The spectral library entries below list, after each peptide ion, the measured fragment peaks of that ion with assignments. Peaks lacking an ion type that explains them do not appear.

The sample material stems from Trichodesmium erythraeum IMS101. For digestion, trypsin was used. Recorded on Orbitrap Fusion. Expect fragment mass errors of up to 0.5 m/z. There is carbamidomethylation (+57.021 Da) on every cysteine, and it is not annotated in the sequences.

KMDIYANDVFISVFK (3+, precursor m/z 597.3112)
136.1 231 imm. Y
147.1 201 y1
294.2 582 y2
357.1 171 b3-H2O
375.2 114 b3 or y3-H2O
393.2 153 y3
480.2 440 y4
488.2 265 b4
489.3 105 b4 isotope
593.3 477 y5
594.3 247 y5 isotope
651.3 315 b5
652.3 138 b5 isotope
722.3 300 b6
723.3 168 b6 isotope
740.4 999 y6
951.4 555 b8
ID confidence: 0.99

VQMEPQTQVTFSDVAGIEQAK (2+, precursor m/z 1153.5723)
147.1 120 y1
211.1 174 b2-NH3
218.2 195 y2
228.1 999 b2
346.2 189 y3
359.1 281 b3
457.2 171 y4-H2O
460.1 163 a4
471.2 120 b4-NH3
475.2 292 y4
476.2 116 y4 isotope
488.2 171 b4
588.4 151 y5
645.3 448 y6
699.3 123 y7-NH3
716.4 540 y7
717.4 297 y7 isotope
815.4 329 y8
816.4 217 y8 isotope
910.4 174 y17^2
930.3 117 y9
1017.5 257 y10
1164.5 134 y11
1265.6 516 y12
1266.6 485 y12 isotope
1364.8 158 y13
1475.7 136 y14-NH3
ID confidence: 0.99

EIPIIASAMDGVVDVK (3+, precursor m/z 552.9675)
129.1 391 y1-H2O
147.1 207 y1
215.1 611 a2
243.1 204 b2
246.2 483 y2
361.2 374 y3
453.2 133 b4
460.2 585 y4
461.2 165 y4 isotope
559.3 150 y5
616.3 746 y6
617.3 290 y6 isotope
713.3 211 y7-H2O
731.4 999 y7
732.4 285 y7 isotope
862.4 203 y8
ID confidence: 0.99